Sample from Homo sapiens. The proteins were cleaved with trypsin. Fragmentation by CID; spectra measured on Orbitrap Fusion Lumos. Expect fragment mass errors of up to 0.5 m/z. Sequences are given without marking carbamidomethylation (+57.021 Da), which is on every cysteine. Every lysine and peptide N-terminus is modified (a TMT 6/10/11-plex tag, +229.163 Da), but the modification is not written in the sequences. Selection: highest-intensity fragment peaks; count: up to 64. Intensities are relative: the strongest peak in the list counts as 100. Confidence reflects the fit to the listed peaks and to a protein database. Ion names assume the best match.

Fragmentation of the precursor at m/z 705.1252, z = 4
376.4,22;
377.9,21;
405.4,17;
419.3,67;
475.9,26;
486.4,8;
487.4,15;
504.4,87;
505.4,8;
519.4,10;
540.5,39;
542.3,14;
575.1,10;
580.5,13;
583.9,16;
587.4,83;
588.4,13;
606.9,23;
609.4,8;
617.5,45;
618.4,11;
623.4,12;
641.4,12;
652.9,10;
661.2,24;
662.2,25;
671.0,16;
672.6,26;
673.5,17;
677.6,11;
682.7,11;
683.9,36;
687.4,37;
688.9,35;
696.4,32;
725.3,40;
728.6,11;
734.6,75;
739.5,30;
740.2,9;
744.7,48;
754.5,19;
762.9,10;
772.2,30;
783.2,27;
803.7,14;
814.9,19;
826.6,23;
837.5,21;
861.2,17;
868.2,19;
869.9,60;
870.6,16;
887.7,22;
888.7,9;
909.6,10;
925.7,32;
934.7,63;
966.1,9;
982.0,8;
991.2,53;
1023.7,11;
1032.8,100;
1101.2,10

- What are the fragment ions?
  y1 at 376.4 | y2 at 504.4 | y3 at 617.5 | y4 at 754.5 | y11²⁺ at 783.2 | y12²⁺ at 826.6 | y13²⁺ at 869.9 | y14²⁺ at 934.7 | y15²⁺ at 991.2 | y17³⁺ at 744.7 | b3 at 587.4 | b5 at 837.5 | b5²⁺ at 419.3 | b6²⁺ at 475.9 | b7²⁺ at 540.5 | b8²⁺ at 583.9 | b12²⁺ at 803.7 | b13²⁺ at 868.2 | b16²⁺ at 1032.8 | b16³⁺ at 688.9 | b17²⁺ at 1101.2 | b17³⁺ at 734.6 | b18³⁺ at 772.2 | y2-H2O at 486.4 | b10²⁺ or y9²⁺ at 671.0 | y10²⁺ or b11²⁺ at 739.5 | y2 isotope at 505.4 | b3 isotope at 588.4 | y3 isotope at 618.4

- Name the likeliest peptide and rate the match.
  DIELHLESSSHQETLDHIQK, probability 0.99

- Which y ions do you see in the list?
  y1, y2, y3, y4, y11, y12, y13, y14, y15 and y17.

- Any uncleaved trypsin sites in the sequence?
  No missed cleavages.

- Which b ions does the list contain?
  b3, b5, b6, b7, b8, b12, b13, b16, b17 and b18.

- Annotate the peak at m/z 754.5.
  You are looking at y4 at m/z 754.5, which corresponds to the last 4 residues (HIQK), charge 1+.